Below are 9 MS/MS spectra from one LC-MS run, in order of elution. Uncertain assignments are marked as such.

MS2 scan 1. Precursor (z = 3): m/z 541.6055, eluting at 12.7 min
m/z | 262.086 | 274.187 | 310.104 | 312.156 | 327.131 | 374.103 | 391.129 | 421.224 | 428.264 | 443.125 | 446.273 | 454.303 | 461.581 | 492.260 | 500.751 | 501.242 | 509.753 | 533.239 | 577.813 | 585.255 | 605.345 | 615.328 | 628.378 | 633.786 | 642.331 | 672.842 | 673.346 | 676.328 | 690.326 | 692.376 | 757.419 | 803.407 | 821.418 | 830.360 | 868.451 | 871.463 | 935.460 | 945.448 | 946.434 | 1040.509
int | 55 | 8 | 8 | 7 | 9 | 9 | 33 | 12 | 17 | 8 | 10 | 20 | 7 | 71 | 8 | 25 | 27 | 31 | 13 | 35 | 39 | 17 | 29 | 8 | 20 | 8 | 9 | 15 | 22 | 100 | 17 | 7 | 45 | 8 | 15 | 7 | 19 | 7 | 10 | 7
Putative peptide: [Gln->pyro-Glu]-QEVEDERKGDPIPK, probability 0.90
Elemental formula: C69H111N19O26
Calculated monoisotopic mass: 1621.7948 Da
Intensity explained: 16%
Cleavages seen: 6 of 13
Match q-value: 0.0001
Protein: Pyruvate dehydrogenase E1 component subunit alpha (pdhA, Q1D8Y8)
Protein's organism: Myxococcus xanthus
Marked peaks: 454.303 [y4], 577.813 [y10^2], 642.331 [y11^2], 461.581 [y12^3], 585.255 [b10^2], 633.786 [b11^2], 690.326 [b12^2], 312.156 [a3]
Further peaks fit a co-eluting peptide: M[Oxidation]NESIAM[Oxidation]VR/2 at m/z 541.75, with 262.086 [b2], 274.187 [y2], 391.129 [b3], 421.224 [y3], 492.260 [y4], 605.345 [y5], 692.376 [y6], 821.418 [y7], 935.460 [y8]

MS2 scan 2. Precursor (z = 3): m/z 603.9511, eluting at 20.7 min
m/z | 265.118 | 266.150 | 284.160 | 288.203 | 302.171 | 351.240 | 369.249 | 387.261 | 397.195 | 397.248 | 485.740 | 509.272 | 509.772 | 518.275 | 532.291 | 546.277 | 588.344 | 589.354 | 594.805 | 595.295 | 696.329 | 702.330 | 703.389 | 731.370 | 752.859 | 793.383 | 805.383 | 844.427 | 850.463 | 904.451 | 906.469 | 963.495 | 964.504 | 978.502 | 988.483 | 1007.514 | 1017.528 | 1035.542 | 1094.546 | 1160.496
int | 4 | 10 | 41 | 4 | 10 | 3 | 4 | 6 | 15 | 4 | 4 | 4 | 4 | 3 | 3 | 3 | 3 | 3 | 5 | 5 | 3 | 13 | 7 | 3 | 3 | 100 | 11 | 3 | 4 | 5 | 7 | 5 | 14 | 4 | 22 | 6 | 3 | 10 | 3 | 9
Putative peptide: AAYTPGKFDQDAWDPK, probability 0.60
Marked peaks: 702.330 [y12^2], 752.859 [y13^2]

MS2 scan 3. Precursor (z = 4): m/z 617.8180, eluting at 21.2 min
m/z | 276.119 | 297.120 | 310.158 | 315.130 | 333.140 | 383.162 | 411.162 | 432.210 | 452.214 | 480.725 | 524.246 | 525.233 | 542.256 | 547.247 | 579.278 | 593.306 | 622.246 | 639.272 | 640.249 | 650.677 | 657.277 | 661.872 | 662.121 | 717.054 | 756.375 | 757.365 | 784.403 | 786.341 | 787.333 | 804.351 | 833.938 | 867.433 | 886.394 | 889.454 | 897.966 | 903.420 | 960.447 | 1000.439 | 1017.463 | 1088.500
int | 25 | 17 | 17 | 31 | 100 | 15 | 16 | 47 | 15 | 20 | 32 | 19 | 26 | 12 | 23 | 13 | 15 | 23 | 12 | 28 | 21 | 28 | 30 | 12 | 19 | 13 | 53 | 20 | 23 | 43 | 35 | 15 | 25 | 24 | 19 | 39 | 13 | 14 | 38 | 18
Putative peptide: GVESTTVQVGAQTVHHYALTGQGK, probability 0.60
Marked peaks: 784.403 [y15^2], 833.938 [y16^2], 897.966 [y17^2], 889.454 [y17-NH3^2]
Further peaks fit a co-eluting peptide: EGQNLDFVGGAE/2 at m/z 618.28, with 276.119 [y3], 315.130 [b3], 333.140 [y4], 432.210 [y5], 542.256 [b5], 579.278 [y6], 804.351 [b7], 903.420 [b8], 960.447 [b9], 1017.463 [b10], 1088.500 [b11]

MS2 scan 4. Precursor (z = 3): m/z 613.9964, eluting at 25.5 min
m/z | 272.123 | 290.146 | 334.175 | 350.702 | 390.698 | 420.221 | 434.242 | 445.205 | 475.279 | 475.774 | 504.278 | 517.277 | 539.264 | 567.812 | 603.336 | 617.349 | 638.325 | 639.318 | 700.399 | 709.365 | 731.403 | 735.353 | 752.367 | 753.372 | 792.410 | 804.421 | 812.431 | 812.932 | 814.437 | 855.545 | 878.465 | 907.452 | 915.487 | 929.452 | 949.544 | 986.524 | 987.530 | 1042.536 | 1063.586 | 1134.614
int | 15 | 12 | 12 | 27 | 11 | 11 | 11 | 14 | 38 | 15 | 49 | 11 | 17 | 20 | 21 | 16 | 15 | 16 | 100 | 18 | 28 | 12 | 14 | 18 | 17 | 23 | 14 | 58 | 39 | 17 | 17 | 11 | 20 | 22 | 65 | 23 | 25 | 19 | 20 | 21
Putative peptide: LMQSFVANPDVHVAALK, probability 0.90
Elemental formula: C83H134N22O23S
Calculated monoisotopic mass: 1838.9713 Da
Intensity explained: 19%
Cleavages seen: 4 of 16
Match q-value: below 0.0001
Marked peaks: 949.544 [y9], 475.279 [y9^2], 1063.586 [y10], 1134.614 [y11], 567.812 [y11^2], 617.349 [y12^2]
Further peaks fit a co-eluting peptide: VNPPAC[Carbamidomethyl]LVATNPVTLDR/3 at m/z 612.99, with 290.146 [y2], 504.278 [y4], 700.399 [y6], 814.437 [y7], 915.487 [y8], 986.524 [y9]

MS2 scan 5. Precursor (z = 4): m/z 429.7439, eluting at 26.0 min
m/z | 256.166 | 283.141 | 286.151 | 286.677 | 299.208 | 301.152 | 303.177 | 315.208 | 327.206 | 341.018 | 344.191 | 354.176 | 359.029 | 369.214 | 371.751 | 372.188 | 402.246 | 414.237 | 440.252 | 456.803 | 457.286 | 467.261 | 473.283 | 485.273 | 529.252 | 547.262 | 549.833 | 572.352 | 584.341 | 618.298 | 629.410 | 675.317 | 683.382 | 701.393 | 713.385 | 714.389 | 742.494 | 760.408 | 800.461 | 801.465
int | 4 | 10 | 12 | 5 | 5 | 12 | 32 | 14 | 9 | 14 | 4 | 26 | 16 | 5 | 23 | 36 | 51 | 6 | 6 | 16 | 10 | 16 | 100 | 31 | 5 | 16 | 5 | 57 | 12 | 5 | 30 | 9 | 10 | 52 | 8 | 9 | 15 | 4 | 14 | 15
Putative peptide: ERFNAGEGIIGGVLKR, probability 0.90
Elemental formula: C75H126N24O22
Calculated monoisotopic mass: 1714.9479 Da
Intensity explained: 20%
Cleavages seen: 7 of 15
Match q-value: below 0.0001
Marked peaks: 629.410 [y6], 315.208 [y6^2], 742.494 [y7], 371.751 [y7^2], 456.803 [y9^2], 549.833 [y11^2], 286.151 [b2], 547.262 [b4], 618.298 [b5], 675.317 [b6], 529.252 [b4-H2O]
Further peaks fit a co-eluting peptide: SAAAALVEVAVQR/3 at m/z 428.91, with 301.152 [b4], 303.177 [y2], 372.188 [b5], 402.246 [y3], 473.283 [y4], 485.273 [b6], 572.352 [y5], 584.341 [b7], 701.393 [y6], 713.385 [b8], 800.461 [y7]

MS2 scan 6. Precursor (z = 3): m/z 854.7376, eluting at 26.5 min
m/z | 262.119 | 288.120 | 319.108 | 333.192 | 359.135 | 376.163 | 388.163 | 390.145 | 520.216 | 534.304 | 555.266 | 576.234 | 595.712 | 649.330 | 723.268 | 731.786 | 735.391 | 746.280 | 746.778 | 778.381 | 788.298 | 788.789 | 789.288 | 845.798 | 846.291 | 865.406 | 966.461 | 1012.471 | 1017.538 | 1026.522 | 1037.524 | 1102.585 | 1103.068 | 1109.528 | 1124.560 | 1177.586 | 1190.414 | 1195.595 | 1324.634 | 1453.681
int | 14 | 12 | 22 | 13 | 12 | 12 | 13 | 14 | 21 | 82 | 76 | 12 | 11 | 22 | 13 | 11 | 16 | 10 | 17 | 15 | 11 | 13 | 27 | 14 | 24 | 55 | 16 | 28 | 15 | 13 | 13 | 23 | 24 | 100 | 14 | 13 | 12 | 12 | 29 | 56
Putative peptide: TGETVLLHDASAEEPFSEDPYVR, probability 0.99
Elemental formula: C112H168N28O41
Calculated monoisotopic mass: 2561.1922 Da
Intensity explained: 58%
Cleavages seen: 11 of 22
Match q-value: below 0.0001
Marked peaks: 534.304 [y4], 649.330 [y5], 778.381 [y6], 865.406 [y7], 1012.471 [y8], 1109.528 [y9], 555.266 [y9^2], 288.120 [b3], 1037.524 [b10], 1124.560 [b11], 1195.595 [b12], 1324.634 [b13], 1453.681 [b14], 1177.586 [b12-H2O], 576.234 [internal PFSED]

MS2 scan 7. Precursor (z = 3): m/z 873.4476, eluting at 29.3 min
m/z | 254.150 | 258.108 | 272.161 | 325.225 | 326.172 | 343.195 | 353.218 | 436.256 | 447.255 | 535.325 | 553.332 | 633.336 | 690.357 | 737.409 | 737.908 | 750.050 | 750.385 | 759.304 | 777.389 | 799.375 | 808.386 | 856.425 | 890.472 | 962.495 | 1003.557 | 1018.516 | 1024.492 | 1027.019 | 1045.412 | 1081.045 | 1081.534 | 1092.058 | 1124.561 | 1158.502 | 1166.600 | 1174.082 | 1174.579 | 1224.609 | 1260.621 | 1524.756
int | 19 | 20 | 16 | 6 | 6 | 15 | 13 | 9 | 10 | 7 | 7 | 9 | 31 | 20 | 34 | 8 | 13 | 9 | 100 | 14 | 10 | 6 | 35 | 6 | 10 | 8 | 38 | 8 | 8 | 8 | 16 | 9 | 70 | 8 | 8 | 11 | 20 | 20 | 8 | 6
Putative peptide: AEGIPVETVVVADDVSLHDTVEPAR, probability 0.60
Marked peaks: 1124.561 [y10], 1524.756 [y14], 258.108 [b3]

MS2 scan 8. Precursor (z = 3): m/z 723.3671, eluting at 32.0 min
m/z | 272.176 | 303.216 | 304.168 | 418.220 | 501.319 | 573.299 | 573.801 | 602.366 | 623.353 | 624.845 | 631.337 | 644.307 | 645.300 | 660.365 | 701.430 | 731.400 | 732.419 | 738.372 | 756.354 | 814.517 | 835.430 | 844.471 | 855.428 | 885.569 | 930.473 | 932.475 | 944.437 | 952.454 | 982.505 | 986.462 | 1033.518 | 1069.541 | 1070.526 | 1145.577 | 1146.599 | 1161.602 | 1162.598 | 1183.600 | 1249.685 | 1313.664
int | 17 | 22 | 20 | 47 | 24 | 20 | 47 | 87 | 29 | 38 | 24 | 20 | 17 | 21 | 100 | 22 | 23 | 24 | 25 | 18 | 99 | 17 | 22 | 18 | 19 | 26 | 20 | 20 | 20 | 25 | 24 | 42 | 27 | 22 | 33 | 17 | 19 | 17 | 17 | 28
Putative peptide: IEGSPSNAVMLSFPDSVYVR, probability 0.90
Elemental formula: C96H150N24O31S
Calculated monoisotopic mass: 2167.0620 Da
Intensity explained: 31%
Cleavages seen: 8 of 19
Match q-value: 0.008
Marked peaks: 623.353 [y5], 738.372 [y6], 835.430 [y7], 418.220 [y7^2], 982.505 [y8], 1069.541 [y9], 1313.664 [y11], 756.354 [b8], 855.428 [b9], 986.462 [b10]

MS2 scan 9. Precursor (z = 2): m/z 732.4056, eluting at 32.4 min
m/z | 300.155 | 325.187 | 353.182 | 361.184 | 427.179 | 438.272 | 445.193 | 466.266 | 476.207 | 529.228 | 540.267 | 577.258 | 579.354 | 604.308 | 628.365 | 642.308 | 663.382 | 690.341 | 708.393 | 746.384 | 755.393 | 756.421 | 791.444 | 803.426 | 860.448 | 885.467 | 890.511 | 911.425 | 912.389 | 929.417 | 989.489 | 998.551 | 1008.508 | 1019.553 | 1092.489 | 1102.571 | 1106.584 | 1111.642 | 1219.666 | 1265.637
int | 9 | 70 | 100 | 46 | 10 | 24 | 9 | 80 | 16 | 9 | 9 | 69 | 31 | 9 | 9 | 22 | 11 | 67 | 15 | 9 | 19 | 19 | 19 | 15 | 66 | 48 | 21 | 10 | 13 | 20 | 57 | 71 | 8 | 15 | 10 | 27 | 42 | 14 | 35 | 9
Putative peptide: MILSEVQFVEIR, probability 0.90
Elemental formula: C66H110N16O19S
Calculated monoisotopic mass: 1462.7854 Da
Intensity explained: 12%
Cleavages seen: 6 of 11
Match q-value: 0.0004
Marked peaks: 663.382 [y5], 791.444 [y6], 890.511 [y7], 1019.553 [y8], 1106.584 [y9], 1219.666 [y10]
Further peaks fit a co-eluting peptide: EVSEIENQYLEGLITDGER/3 at m/z 732.02, with 361.184 [y3], 445.193 [b4], 476.207 [y4], 577.258 [y5], 690.341 [y6], 803.426 [y7], 860.448 [y8], 929.417 [b8], 989.489 [y9], 1092.489 [b9], 1102.571 [y10], 1265.637 [y11]

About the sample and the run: The material is from Myxococcus xanthus. The proteins had been digested by trypsin. Fragmentation by HCD; spectra measured on Orbitrap Exploris 480.